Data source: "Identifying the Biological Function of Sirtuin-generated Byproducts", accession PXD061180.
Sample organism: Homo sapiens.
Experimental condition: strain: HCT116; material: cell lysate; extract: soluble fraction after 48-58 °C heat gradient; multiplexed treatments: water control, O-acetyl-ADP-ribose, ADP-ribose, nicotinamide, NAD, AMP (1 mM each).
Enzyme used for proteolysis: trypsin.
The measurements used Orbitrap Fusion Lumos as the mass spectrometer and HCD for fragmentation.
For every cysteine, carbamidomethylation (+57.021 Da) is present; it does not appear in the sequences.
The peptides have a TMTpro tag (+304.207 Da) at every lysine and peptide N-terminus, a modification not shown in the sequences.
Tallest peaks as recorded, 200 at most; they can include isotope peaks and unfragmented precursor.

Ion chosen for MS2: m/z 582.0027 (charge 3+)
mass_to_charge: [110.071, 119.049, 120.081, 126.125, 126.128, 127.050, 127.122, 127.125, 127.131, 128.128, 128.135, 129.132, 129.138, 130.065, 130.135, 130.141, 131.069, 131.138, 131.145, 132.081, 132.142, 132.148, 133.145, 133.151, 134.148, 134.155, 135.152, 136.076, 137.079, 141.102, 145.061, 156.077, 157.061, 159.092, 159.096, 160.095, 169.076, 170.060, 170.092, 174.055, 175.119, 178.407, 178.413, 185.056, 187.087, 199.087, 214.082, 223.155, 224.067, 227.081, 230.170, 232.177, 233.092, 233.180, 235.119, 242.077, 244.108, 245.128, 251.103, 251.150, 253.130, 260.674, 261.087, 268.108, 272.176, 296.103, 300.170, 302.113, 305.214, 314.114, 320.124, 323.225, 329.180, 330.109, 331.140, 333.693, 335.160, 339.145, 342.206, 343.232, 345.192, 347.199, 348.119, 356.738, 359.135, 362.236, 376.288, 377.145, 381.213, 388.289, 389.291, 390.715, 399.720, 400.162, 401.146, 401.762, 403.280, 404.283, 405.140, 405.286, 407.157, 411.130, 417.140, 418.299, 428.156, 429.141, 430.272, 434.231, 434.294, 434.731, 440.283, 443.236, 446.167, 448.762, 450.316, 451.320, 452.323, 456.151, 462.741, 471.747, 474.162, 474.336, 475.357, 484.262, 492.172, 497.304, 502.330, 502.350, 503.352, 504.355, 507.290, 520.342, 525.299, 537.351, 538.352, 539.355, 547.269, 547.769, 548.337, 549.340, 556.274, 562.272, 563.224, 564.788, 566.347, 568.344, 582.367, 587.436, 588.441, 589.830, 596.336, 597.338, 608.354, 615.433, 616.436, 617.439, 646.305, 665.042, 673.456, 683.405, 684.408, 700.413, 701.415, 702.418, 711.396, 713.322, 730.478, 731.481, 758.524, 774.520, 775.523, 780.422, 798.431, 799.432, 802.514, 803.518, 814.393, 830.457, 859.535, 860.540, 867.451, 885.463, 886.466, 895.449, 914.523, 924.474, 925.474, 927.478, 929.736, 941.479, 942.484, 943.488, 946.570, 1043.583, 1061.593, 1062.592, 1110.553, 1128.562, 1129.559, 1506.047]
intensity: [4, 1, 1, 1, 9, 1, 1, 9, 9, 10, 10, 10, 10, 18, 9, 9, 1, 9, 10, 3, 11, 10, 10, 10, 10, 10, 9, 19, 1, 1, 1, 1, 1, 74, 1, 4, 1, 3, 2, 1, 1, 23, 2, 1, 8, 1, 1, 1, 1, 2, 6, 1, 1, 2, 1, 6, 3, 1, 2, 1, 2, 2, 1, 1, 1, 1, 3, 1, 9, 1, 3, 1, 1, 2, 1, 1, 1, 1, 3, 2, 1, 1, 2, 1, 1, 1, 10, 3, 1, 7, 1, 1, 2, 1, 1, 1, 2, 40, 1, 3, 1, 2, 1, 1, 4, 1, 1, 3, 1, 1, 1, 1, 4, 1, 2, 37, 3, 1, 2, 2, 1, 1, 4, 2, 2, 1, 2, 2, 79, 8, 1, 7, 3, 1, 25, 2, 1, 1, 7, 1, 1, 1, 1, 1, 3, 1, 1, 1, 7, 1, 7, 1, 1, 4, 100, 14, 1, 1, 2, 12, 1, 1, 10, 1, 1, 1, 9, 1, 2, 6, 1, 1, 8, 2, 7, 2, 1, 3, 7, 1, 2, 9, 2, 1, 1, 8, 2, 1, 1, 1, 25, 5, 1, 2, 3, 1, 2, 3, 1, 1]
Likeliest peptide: VVLWGSD[-18.0106]YSK, probability 45%; else VVLWGSDYS[-18.0106]K, probability 40%; else other, probability 15%
Taxon: Homo sapiens
Measured neutral mass: 1742.986 Da
Identified fragments under the best match: 126.125 -> tag reporter, 126.128 -> tag reporter, 127.050 -> internal GS-H2O, 127.122 -> tag reporter, 127.125 -> tag reporter, 127.131 -> tag reporter, 128.128 -> tag reporter, 128.135 -> tag reporter, 129.132 -> tag reporter, 129.138 -> tag reporter, 130.135 -> tag reporter, 130.141 -> tag reporter, 131.138 -> tag reporter, 131.145 -> tag reporter, 132.142 -> tag reporter, 132.148 -> tag reporter, 133.145 -> tag reporter, 133.151 -> tag reporter, 134.148 -> tag reporter, 134.155 -> tag reporter, 135.152 -> tag reporter, 136.076 -> Y immonium, 137.079 -> Y immonium 13C, 145.061 -> internal GS, 157.061 -> internal SD[-18.0106]-CO, 159.092 -> W immonium, 160.095 -> W immonium 13C, 185.056 -> internal SD[-18.0106], 224.067 -> internal GSD[-18.0106]-H2O, 233.092 -> internal D[-18.0106]Y-CO, 242.077 -> internal GSD[-18.0106], 244.108 -> internal WG, 251.103 -> internal YS, 260.674 -> y2-H2O++, 261.087 -> internal D[-18.0106]Y, 272.176 -> internal LW-CO, 300.170 -> internal LW, 305.214 -> cleaved tag, 330.109 -> internal SD[-18.0106]Y-H2O, 331.140 -> internal WGS, 342.206 -> y3-H2O++, 348.119 -> internal SD[-18.0106]Y, 376.288 -> a1+, 390.715 -> y4-H2O++, 399.720 -> y4++, 404.283 -> b1+, 405.140 -> internal GSD[-18.0106]Y, 405.286 -> b1+ 13C, 428.156 -> internal WGSD[-18.0106], 434.231 -> y5-H2O++, 434.294 -> y1-NH3+, 434.731 -> y5-H2O++ 13C, 443.236 -> y5++, 451.320 -> y1+, 452.323 -> y1+ 13C, 462.741 -> y6-H2O++, 471.747 -> y6++, 475.357 -> a2+, 503.352 -> b2+, 504.355 -> b2+ 13C, 520.342 -> y2-H2O+, 538.352 -> y2+, 539.355 -> y2+ 13C, 556.274 -> y7-NH3++, 564.788 -> y7++, 588.441 -> a3+, 616.436 -> b3+, 617.439 -> b3+ 13C, 683.405 -> y3-H2O+, 684.408 -> y3-H2O+ 13C, 701.415 -> y3+, 702.418 -> y3+ 13C, 774.520 -> a4+, 775.523 -> a4+ 13C, 780.422 -> y4-H2O+, 798.431 -> y4+, 799.432 -> y4+ 13C, 802.514 -> b4+, 803.518 -> b4+ 13C, 859.535 -> b5+, 860.540 -> b5+ 13C, 867.451 -> y5-H2O+, 885.463 -> y5+, 886.466 -> y5+ 13C, 924.474 -> y6-H2O+, 925.474 -> y6-H2O+ 13C, 942.484 -> y6+, 943.488 -> y6+ 13C, 946.570 -> b6+, 1043.583 -> b7+, 1110.553 -> y7-H2O+, 1128.562 -> y7+, 1129.559 -> y7+ 13C